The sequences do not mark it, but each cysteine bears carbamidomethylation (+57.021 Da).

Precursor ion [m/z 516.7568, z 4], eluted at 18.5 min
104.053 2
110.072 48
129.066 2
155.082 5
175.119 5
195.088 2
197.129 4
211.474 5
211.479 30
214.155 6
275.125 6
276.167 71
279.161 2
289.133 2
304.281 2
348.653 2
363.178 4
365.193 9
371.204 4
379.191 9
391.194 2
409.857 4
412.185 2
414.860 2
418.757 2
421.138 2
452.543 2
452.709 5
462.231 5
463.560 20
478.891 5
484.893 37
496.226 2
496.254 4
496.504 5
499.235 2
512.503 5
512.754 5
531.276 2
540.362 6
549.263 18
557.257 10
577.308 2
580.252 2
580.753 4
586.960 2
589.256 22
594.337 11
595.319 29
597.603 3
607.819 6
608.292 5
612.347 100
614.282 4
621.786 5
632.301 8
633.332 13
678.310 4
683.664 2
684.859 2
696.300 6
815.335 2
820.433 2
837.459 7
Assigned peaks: 175.119 [y1 +R] | 276.167 [y2 +T] | 391.194 [y3 +D] | 462.231 [y4 +A] | 549.263 [y5 +S] | 696.300 [y6 +M[+15.9949]] | 348.653 [y6++] | 614.282 [y11++] | 409.857 [y11+++] | 678.310 [y13++ +GA] | 452.543 [y13+++] | 484.893 [y14+++ +P] | 608.292 [y17+++ +VRD] | 612.347 [b5] | 837.459 [b8 +PGA] | 531.276 [b10++ +HS] | 684.859 [b13++ +LGH] | 632.301 [y6-CH4SO] | 594.337 [b5-H2O] | 595.319 [b5-NH3] | 820.433 [b8-NH3] | 607.819 [b12-NH3++] | 214.155 [a2] | 512.503 [p-NH3++++] | 129.066 [internal-GA] | 155.082 [internal-PG] | 195.088 [internal-GH] | 363.178 [internal-PGAH] | 371.204 [internal-VRD] | 421.138 [internal-M[+15.9949]SAD] | 104.053 [imm M] | 110.072 [imm H] | 512.754 [p-NH3++++ isotope]
Plausible peptides:
1) QIVRDPGAHSLGHM[+15.9949]SADTR: 99%
Modified residues: oxidation on M14; Theoretical neutral mass: 2062.9967 Da; Mass error: +0.7 ppm; From protein: Transcription factor 20 (TCF20, Q9UGU0)

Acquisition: The sample was sourced from Homo sapiens. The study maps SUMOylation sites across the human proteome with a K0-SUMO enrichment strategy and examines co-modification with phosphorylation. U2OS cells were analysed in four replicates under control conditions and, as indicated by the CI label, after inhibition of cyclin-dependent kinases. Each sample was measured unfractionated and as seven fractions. Sample details: strain: U2OS; material: cells; extract: SUMO-modified peptides enriched; method: Q Exactive HF, fractionated; fraction: fraction 3. enzyme=trypsin. Fragmentation was done with HCD.